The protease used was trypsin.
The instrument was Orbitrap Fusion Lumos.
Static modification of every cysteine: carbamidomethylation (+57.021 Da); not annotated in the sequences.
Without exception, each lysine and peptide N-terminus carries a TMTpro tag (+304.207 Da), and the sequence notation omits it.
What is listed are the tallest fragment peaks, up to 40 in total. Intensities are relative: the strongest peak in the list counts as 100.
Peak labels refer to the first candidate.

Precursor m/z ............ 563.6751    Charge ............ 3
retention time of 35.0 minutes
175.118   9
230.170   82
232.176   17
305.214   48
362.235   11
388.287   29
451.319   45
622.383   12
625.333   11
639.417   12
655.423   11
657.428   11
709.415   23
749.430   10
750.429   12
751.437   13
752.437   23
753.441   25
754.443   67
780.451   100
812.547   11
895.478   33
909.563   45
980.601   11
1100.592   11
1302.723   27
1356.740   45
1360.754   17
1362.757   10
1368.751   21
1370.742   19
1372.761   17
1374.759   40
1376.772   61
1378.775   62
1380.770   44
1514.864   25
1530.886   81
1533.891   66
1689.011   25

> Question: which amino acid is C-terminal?
Lysine (K)

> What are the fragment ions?
intact tag = 305.214, b1 = 362.235, y1 = 451.319, y3 = 622.383, y4 = 709.415, y5 = 780.451, y6 = 895.478, b3 = 909.563, b4 = 980.601, parent = 1689.011

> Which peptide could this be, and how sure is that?
1) GKDASGNK - 0.99

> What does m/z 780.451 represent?
Assignment for m/z 780.451: y5, i.e. the last 5 residues (ASGNK), charge 1+.